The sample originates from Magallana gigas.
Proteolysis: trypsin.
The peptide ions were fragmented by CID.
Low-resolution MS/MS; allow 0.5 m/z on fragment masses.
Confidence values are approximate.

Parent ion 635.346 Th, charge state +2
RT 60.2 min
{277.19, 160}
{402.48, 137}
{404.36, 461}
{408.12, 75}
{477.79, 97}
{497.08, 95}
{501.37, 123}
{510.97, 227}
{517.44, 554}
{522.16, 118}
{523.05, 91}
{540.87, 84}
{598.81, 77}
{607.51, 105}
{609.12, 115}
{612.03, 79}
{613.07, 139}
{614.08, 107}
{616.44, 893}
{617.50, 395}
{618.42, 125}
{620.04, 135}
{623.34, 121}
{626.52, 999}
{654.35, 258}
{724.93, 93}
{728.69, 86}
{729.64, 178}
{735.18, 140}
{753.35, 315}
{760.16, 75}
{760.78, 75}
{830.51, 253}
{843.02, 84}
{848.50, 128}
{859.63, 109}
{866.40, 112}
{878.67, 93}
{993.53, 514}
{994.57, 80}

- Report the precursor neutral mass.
  1268.677 Da = 2 × (m/z − 1.00728).

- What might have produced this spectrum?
  YLYTLVINDR [99%]

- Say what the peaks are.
  m/z 626.52: precursor-H2O²⁺
m/z 616.44: y5
m/z 517.44: y4
m/z 993.53: y8
m/z 404.36: y3
m/z 617.50: y5 M+1
m/z 753.35: b6
m/z 654.35: b5
m/z 830.51: y7
m/z 729.64: y6
m/z 277.19: b2
m/z 848.50: b7-H2O
m/z 866.40: b7
m/z 994.57: y8 M+1

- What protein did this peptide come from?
  Large ribosomal subunit protein eL38 (CGI_10003923, K1PRL4), residues 41 to 50; number of other genes with the same peptide: 3.